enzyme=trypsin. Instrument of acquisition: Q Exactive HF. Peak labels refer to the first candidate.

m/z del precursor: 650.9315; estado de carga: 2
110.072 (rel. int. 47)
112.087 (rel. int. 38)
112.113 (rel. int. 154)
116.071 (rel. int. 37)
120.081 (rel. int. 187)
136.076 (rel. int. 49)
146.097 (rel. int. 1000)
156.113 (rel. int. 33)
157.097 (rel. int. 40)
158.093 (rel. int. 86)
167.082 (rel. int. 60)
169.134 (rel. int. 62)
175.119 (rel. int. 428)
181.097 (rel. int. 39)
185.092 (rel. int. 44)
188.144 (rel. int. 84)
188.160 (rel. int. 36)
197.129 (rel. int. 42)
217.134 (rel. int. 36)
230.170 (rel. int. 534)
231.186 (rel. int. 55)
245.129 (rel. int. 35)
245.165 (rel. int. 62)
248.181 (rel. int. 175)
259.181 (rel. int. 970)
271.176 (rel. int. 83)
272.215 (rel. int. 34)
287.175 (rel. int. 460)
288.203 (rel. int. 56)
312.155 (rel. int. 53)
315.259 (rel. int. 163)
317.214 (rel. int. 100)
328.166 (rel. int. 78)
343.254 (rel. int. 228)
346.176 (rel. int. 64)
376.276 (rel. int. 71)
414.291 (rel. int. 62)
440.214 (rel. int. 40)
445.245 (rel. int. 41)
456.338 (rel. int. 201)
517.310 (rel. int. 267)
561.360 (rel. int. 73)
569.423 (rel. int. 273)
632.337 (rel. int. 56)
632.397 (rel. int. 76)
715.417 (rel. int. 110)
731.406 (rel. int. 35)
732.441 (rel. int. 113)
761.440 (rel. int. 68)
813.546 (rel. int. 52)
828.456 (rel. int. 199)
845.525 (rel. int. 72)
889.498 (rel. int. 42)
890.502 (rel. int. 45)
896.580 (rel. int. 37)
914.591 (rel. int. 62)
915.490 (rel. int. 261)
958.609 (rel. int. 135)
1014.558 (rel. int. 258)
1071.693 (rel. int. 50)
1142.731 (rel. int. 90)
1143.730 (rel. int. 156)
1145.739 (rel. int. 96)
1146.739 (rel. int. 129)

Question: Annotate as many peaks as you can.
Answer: y1 +R at 175.119; y2 +L at 288.203; y6 at 732.441; y7 +L at 845.525; y8 +I at 958.609; b1 +[+229.1629]-I at 343.254; b2 +I at 456.338; b3 +L at 569.423; b5 +PF at 813.546; b6 +T at 914.591; y1-NH3 at 158.093; y2-NH3 at 271.176; y6-NH3 at 715.417; b6-H2O at 896.580; a1 at 315.259; int(PFT-H2O) at 328.166; int(PFT) at 346.176; int(PFTV) at 445.245; imm(R-NH3) at 112.087; imm(F) at 120.081; tag ion at 230.170

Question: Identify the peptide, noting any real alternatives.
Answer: [+229.1629]-IILPFTVLR (confidence 0.99)

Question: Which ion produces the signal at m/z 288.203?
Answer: That peak, m/z 288.203, is y2: the last 2 residues (LR), charge 1+.

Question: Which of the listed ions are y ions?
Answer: y1, y2, y6, y7 and y8.

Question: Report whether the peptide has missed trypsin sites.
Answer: Zero missed sites.

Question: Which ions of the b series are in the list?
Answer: b1, b2, b3, b5 and b6.